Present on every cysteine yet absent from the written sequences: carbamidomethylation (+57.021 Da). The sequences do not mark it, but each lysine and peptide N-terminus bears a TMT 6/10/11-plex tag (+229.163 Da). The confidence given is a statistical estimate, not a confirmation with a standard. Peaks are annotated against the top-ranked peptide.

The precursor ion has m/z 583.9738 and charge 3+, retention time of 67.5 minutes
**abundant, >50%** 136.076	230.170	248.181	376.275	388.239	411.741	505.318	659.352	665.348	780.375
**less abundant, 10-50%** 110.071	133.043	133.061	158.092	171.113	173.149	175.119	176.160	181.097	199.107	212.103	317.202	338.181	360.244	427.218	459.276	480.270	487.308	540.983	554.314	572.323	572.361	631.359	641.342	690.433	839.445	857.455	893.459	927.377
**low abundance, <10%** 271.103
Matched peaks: 133.043 imm C(cam), 171.113 PT-CO internal, 181.097 PT-H2O internal, 199.107 PT internal, 230.170 tag ion, 317.202 b1, 360.244 a2, 376.275 y1, 388.239 b2, 427.218 PTLD internal, 487.308 y2-H2O, 505.318 y2, 554.314 b4-H2O, 572.323 b4, 631.359 a5, 641.342 b5-H2O, 659.352 b5, 665.348 y3, 780.375 y4, 839.445 b7-H2O, 857.455 b7, 893.459 y5
Proposed sequence: SAPSSPTLDCEK
Est. probability: 99%
PTMs: only the fixed ones; Molecular formula: C68[13C]8H126N16[15N]2O26S; Error: -1.4 ppm; Bonds covered: 9 of 11; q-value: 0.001; Source protein: Nuclear distribution protein nudE-like 1 (Ndel1, Q9ERR1); Residues: 194-205; Protein's organism: Mus musculus; Observed mass: 1748.900 Da; Order not fixed by the main ion series: P3-S4, P6-T7

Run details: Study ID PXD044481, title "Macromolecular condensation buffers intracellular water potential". Sample species: Mus musculus. Experimental condition: material: primary lung fibroblasts; tmt channels: control, hypoosmotic, hyperosmotic, low temperature, high temperature (duplicates) mixed in one run. Enzymatic digestion was performed using trypsin. How were the spectra acquired? On Q Exactive, using HCD.